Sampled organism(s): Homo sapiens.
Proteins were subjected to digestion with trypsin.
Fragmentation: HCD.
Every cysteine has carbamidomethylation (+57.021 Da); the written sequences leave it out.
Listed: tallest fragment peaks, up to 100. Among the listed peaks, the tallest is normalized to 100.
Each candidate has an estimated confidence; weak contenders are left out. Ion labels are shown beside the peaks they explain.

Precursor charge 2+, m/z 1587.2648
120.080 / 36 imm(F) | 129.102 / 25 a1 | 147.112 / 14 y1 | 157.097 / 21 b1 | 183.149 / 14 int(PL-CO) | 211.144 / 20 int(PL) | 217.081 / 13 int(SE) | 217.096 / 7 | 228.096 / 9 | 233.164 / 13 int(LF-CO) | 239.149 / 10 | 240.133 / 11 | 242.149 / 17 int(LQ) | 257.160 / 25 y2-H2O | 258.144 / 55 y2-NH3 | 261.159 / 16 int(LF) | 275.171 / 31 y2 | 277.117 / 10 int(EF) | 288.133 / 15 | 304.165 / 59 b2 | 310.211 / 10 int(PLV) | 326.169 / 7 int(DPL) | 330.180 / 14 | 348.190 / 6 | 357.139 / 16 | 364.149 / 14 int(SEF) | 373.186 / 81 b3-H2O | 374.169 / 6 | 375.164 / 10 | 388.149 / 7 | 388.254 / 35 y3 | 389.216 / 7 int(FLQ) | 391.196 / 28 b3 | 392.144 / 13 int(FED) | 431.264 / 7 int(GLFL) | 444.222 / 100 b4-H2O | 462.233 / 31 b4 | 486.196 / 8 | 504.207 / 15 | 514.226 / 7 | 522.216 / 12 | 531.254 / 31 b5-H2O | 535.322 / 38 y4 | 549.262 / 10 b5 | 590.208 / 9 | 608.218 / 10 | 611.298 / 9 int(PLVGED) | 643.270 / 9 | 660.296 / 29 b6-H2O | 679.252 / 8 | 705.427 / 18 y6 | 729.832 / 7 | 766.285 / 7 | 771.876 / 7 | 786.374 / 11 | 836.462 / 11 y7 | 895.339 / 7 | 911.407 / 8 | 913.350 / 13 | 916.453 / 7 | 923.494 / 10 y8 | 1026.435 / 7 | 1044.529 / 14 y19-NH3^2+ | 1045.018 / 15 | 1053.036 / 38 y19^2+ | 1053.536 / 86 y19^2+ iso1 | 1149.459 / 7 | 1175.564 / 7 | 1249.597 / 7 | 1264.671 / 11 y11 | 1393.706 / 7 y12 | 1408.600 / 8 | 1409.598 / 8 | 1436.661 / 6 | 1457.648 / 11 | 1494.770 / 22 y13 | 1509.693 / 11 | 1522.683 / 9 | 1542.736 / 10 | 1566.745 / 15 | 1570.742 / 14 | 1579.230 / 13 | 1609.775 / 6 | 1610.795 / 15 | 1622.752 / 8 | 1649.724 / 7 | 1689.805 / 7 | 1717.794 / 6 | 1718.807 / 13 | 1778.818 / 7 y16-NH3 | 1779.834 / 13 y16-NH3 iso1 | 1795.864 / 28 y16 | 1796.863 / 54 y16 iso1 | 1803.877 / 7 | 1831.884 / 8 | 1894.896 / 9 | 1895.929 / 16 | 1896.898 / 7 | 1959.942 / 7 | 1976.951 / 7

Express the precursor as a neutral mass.
First m/z − 1.00728, then × 2: 3172.515 Da.

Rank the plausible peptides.
[+43.0058]-LFSASEFEDPLVGEDTERANSMGLFLQK
Reliability: secure

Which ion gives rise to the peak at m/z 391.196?
Peak m/z 391.196 -> b3: the first 3 residues (LFS), charge 1+.

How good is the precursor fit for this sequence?
The expected m/z is 1587.2584, making the error +4.0 ppm.

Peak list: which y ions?
y1, y2, y3, y4, y6, y7, y8, y11, y12, y13, y16 and y19.